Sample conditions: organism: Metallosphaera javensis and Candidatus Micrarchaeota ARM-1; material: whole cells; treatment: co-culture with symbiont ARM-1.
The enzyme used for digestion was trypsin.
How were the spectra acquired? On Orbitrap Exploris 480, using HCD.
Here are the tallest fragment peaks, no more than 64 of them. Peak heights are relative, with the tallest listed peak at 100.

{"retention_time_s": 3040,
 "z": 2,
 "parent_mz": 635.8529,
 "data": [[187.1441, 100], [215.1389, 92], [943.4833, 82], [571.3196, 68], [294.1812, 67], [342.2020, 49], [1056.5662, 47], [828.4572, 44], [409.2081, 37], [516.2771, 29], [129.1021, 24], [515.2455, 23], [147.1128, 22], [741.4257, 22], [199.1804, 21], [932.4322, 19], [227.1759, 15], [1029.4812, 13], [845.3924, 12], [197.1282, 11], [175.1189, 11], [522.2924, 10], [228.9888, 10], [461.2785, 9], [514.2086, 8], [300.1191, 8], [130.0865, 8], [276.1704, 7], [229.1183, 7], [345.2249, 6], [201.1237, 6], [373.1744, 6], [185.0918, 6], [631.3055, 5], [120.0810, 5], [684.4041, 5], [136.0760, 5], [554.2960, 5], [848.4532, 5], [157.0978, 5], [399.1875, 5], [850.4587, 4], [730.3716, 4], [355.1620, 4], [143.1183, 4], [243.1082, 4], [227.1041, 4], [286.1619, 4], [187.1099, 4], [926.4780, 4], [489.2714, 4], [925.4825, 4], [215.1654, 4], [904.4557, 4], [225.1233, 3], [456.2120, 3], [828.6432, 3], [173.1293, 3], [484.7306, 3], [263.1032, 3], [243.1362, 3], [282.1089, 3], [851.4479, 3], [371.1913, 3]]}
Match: unknown
Precursor neutral mass: 1269.691 Da